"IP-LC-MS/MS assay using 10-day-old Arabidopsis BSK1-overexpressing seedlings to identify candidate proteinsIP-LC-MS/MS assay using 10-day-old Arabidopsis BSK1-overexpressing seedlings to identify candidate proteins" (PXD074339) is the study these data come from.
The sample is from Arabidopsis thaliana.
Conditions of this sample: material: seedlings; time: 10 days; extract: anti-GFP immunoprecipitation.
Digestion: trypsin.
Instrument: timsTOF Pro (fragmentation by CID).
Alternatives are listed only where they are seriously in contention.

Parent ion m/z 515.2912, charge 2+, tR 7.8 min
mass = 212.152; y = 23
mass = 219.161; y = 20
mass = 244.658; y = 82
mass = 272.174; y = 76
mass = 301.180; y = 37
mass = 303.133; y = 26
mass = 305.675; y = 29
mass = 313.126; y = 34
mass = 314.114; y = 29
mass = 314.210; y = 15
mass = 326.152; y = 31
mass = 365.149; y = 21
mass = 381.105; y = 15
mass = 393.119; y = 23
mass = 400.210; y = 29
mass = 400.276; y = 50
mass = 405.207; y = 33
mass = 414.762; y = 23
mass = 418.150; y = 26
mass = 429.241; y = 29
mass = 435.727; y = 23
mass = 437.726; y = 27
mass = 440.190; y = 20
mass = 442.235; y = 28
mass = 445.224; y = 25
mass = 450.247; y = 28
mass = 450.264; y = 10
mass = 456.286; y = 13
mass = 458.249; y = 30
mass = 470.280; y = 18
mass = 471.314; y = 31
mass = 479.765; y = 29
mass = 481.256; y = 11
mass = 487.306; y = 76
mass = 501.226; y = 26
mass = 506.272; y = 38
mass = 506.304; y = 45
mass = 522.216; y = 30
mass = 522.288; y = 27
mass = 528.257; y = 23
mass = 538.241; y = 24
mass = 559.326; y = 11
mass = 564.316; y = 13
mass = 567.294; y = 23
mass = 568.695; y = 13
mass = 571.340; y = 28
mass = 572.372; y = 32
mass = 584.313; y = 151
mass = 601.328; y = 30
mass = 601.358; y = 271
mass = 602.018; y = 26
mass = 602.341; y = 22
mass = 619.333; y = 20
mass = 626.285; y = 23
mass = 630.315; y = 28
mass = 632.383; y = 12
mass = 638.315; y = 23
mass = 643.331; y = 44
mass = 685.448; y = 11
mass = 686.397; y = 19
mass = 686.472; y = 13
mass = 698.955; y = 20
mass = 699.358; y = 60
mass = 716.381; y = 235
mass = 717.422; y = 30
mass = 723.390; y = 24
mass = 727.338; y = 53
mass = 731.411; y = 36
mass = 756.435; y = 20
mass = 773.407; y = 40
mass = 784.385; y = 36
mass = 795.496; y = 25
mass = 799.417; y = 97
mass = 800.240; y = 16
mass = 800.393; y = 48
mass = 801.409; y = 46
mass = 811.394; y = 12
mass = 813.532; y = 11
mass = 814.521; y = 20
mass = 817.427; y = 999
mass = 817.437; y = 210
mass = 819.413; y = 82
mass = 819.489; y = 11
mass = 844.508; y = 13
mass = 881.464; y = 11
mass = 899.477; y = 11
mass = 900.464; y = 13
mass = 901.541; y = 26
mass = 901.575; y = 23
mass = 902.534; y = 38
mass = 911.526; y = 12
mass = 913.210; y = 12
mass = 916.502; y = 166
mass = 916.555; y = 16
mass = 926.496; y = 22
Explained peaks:
- y2, 272.174
- y3, 400.276
- y4, 487.306
- y5, 601.358
- y5^2, 301.180
- y6, 716.381
- y7, 817.427
- y8, 916.502
- b3, 314.210
- b4, 429.241
- b6, 630.315
- y4-NH3, 470.280
- y5-NH3, 584.313
- y6-NH3, 699.358
- y7-H2O, 799.417
- y7-NH3, 800.393
- y7-H2O^2, 400.210
- y8-NH3, 899.477
- y8-NH3^2, 450.247
Rank 1: LVTDNSKPR
ID confidence: 99%
Alternatives: nothing close
PTMs: none
Formula: C43H76N14O15
Calculated monoisotopic mass: 1028.5615 Da
Explained intensity: 53%
Cleavages seen: 7 of 8